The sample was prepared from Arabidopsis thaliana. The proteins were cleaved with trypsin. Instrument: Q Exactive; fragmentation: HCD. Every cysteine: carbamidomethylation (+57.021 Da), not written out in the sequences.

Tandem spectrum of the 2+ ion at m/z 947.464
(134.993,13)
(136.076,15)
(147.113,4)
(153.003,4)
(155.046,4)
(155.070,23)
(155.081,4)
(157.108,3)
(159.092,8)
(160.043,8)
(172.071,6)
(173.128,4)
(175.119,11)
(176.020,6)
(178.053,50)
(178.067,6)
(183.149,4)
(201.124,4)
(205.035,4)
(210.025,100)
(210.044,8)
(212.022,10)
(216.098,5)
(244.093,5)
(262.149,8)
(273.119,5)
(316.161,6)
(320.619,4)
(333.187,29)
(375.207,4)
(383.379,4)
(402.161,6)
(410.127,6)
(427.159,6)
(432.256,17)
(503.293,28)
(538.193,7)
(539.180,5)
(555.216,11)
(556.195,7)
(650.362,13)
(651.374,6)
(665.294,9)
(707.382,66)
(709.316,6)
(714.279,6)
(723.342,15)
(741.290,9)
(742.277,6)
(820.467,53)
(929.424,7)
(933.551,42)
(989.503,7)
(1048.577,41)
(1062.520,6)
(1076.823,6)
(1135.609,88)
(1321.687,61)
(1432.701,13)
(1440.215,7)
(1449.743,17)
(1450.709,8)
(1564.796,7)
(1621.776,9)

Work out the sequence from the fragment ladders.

The 2+ precursor at m/z 947.464 corresponds to a neutral mass of 1892.913 Da.

y ladder as read from the C-terminus, with water plus a proton (19.018) as the base:
y1 175.119: +156.101 = R
y2 262.149: +87.030 = S
y3 333.187: +71.038 = A
y4 432.256: +99.069 = V
y5 503.293: +71.037 = A
y6 650.362: +147.069 = F
y7 707.382: +57.020 = G
y8 820.467: +113.085 = L/I
y9 933.551: +113.084 = L/I
y10 1048.577: +115.026 = D
y11 1135.609: +87.032 = S
y12 1321.687: +186.078 = W
y13 1449.743: +128.056 = Q
MH+ - last y ion: 444.18 = a gap that this step does not resolve

b series, read from the N-terminus, starting from a proton (1.007):
b2 172.071: +171.064 = perhaps G + N (order unknown)
b3 273.119: +101.048 = T

Given the precursor mass, the b ion at 273.119 and the y ion at 1449.743 break bonds that are 172.07 apart: perhaps A + T, or D + G (order unknown)

That gives (171.064 Da)T(172.07 Da)QWSDLLGFAVASR; these steps do not settle the rest. L = Leu or Ile.

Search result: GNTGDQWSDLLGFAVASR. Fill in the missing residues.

GN accounts for the 171.064 gap (calc. 171.064).
GD accounts for the 172.07 gap (calc. 172.048).
Whole peptide: calculated 1892.902 Da, measured 1892.913.

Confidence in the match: 99%
Fragment annotation:
175.119: y1
262.149: y2
333.187: y3
432.256: y4
503.293: y5
650.362: y6
707.382: y7
820.467: y8
933.551: y9
1048.577: y10
1135.609: y11
1321.687: y12
1449.743: y13
172.071: b2
273.119: b3
157.108: y1-18
316.161: y3-17
155.046: b2-17
427.159: b5-18
555.216: b6-18
556.195: b6-17
741.290: b7-18
742.277: b7-17
216.098: int(NT)
244.093: int(DQ)
402.161: int(TGDQ)
159.092: immonium W